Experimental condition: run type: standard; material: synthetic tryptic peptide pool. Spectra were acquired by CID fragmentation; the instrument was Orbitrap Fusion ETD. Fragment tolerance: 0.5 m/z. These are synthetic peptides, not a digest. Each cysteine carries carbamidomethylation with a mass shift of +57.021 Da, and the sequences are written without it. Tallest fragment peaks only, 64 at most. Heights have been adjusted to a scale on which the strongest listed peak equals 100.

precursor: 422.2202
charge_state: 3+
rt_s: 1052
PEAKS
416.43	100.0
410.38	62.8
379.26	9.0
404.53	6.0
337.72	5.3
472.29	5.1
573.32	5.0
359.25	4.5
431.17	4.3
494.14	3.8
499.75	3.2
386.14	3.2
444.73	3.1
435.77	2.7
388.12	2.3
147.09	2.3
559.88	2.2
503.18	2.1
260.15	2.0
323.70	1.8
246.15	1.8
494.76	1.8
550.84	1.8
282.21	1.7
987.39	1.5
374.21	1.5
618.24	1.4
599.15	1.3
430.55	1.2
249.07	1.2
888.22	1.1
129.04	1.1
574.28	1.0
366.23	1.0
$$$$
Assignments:
y_1: 147.09
y_2: 260.15
b_5-H2O 2+: 337.72
y_3: 359.25
y_9 3+: 379.26
b_3-H2O: 386.14
b_6-H2O 2+: 388.12
prec-H2O 3+: 416.43
y_7 2+: 431.17
b_7-H2O 2+: 444.73
y_4: 472.29
b_8-H2O 2+: 494.14
y_8 2+: 499.75
b_8 2+: 503.18
y_5: 573.32
y_5 isotope: 574.28
Top candidate: EHHCQTLVLK, 0.99
Mods: only the fixed ones; Calculated mass: 1263.6394 Da; Precursor mass error: -0.5 ppm; Intensity explained: 62%; Cleavages seen: 8 of 9; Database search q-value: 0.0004; Residues whose order the peaks leave open: C4-Q5